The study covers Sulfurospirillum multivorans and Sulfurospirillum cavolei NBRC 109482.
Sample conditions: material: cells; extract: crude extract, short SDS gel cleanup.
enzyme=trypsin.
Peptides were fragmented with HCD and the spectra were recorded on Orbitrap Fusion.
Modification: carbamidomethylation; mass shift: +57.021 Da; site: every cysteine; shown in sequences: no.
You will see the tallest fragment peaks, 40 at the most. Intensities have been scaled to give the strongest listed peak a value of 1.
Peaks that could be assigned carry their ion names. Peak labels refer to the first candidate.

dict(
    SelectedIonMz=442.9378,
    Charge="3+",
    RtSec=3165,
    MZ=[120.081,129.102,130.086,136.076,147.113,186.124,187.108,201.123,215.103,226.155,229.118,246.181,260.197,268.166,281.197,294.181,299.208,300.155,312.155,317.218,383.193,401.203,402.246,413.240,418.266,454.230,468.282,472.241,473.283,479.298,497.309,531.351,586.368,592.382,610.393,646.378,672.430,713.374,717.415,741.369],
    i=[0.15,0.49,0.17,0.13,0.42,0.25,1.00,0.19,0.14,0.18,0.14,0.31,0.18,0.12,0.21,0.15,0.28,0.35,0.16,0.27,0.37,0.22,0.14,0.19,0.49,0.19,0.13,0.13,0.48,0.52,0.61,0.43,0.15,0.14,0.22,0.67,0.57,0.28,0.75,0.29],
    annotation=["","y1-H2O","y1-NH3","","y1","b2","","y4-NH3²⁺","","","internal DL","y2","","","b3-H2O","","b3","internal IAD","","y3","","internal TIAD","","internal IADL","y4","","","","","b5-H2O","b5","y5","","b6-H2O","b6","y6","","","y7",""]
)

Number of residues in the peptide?
13 residues in total.

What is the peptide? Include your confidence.
GKLPTIADLTAVK
Assignment confidence: firm, 99%